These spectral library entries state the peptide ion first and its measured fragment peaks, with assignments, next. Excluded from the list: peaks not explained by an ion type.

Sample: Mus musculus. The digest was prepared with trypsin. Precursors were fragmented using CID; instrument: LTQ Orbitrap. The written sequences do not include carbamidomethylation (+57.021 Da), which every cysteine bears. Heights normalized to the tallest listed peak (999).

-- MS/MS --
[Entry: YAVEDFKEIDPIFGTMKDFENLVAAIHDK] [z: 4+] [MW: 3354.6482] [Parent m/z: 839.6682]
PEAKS
377.216 (I=65) [y7++], 399.198 (I=53) [y3], 512.281 (I=112) [y4], 583.319 (I=281) [y5]
605.784 (I=53) [b10++], 645.991 (I=49) [y17+++], 646.326 (I=72) [y17+++ 13C], 654.309 (I=54) [b11++]
654.355 (I=999) [y6], 710.854 (I=48) [b12++], 711.354 (I=48) [b12++ 13C], 716.036 (I=322) [y19+++]
725.314 (I=30) [b6], 750.395 (I=51) [y13++], 753.423 (I=526) [y7], 781.147 (I=32) [y27++++]
781.393 (I=46) [y27++++ 13C], 781.645 (I=57) [y27++++ 13C2], 784.385 (I=50) [b13++], 784.888 (I=76) [b13++ 13C]
815.915 (I=47) [y14++], 868.413 (I=92) [b22+++], 877.785 (I=51) [y23+++], 886.442 (I=45) [y16-NH3++]
894.948 (I=209) [y16++], 926.809 (I=43) [y24+++], 959.477 (I=76) [y17-H2O++], 965.151 (I=27) [y25+++]
968.481 (I=382) [y17++], 980.548 (I=32) [y9], 1008.166 (I=44) [y26+++], 1032.172 (I=49) [b27+++]
1041.186 (I=93) [y27+++], 1073.547 (I=87) [y19++], 1074.051 (I=135) [y19++ 13C], 1095.530 (I=87) [b9]
1131.062 (I=38) [y20++], 1188.553 (I=107) [b20++], 1192.547 (I=30) [b10-H2O], 1210.558 (I=382) [b10]
1237.068 (I=47) [b21-NH3++], 1245.575 (I=442) [b21++], 1293.612 (I=37) [b22-NH3++], 1302.117 (I=165) [b22++]
1302.619 (I=288) [b22++ 13C], 1420.693 (I=66) [b12]
Assignment confidence: confident, 99%

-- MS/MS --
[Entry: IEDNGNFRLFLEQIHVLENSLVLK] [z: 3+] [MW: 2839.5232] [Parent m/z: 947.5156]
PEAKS
359.266 (I=49) [y3], 559.381 (I=53) [y5], 576.342 (I=174) [y10++], 673.423 (I=201) [y6]
687.908 (I=68) [y12-H2O++], 784.454 (I=45) [y7-H2O], 788.890 (I=66) [b13++], 789.392 (I=81) [b13++ 13C]
802.466 (I=228) [y7], 817.978 (I=72) [y14++], 828.463 (I=339) [y21+++], 845.433 (I=43) [b14++]
866.805 (I=150) [y22+++], 913.961 (I=354) [b15++], 915.549 (I=999) [y8], 963.495 (I=127) [b16++]
1014.617 (I=576) [y9], 1020.038 (I=146) [b17++], 1020.539 (I=218) [b17++ 13C], 1059.521 (I=41) [b9]
1084.556 (I=70) [b18++], 1085.059 (I=168) [b18++ 13C], 1141.580 (I=67) [b19++], 1151.676 (I=898) [y10]
1176.091 (I=77) [b20-H2O++], 1176.589 (I=122) [b20-NH3++], 1185.097 (I=96) [b20++], 1206.588 (I=81) [b10]
1232.633 (I=116) [b21-H2O++], 1233.134 (I=211) [b21-NH3++], 1241.638 (I=128) [b21++], 1242.138 (I=300) [b21++ 13C]
1264.761 (I=143) [y11], 1282.663 (I=69) [b22-NH3++], 1291.171 (I=396) [b22++], 1319.672 (I=72) [b11]
1347.714 (I=147) [b23++], 1392.817 (I=57) [y12], 1448.714 (I=129) [b12], 1576.772 (I=66) [b13]
1689.853 (I=148) [b14], 1690.856 (I=185) [b14 13C]
Assignment confidence: confident, 99%

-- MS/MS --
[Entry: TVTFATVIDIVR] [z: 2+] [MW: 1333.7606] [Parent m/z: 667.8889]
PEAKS
274.187 (I=50) [y2], 387.270 (I=68) [y3], 431.228 (I=107) [b4-H2O], 502.265 (I=132) [b5-H2O]
502.297 (I=500) [y4], 520.276 (I=87) [b5], 558.823 (I=291) [y10-H2O++], 567.828 (I=300) [y10++]
603.314 (I=59) [b6-H2O], 615.381 (I=859) [y5], 621.323 (I=55) [b6], 658.881 (I=999) [parent-H2O++]
702.381 (I=241) [b7-H2O], 714.449 (I=190) [y6], 720.392 (I=138) [b7], 815.495 (I=415) [y7]
833.474 (I=85) [b8], 886.533 (I=244) [y8], 948.503 (I=48) [b9], 1033.599 (I=86) [y9]
1043.576 (I=75) [b10-H2O], 1116.635 (I=48) [y10-H2O], 1134.648 (I=453) [y10], 1142.644 (I=84) [b11-H2O]
1160.649 (I=61) [b11]
Assignment confidence: confident, 99%

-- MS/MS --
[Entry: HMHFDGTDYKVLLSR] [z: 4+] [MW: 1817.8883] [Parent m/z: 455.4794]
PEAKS
262.150 (I=13) [y2], 269.106 (I=14) [b2], 292.165 (I=66) [YK internal], 334.634 (I=75) [b5++]
358.244 (I=15) [y6++], 363.144 (I=17) [b6++], 375.234 (I=91) [y3], 388.154 (I=92) [b3-H2O]
391.233 (I=16) [YKV internal], 404.663 (I=22) [b7-H2O++], 406.164 (I=18) [b3], 413.667 (I=18) [b7++]
439.776 (I=999) [y7++], 444.531 (I=23) [b11+++], 444.866 (I=29) [b11+++ 13C], 462.176 (I=101) [b8-H2O++]
471.181 (I=837) [b8++], 471.916 (I=12) [y12+++], 472.250 (I=17) [y12+++ 13C], 482.225 (I=11) [b12+++]
482.560 (I=15) [b12+++ 13C], 488.318 (I=155) [y4], 552.712 (I=28) [b9++], 576.323 (I=51) [y10++]
587.386 (I=207) [y5], 616.759 (I=33) [b10++], 633.836 (I=40) [y11++]
Assignment confidence: confident, 99%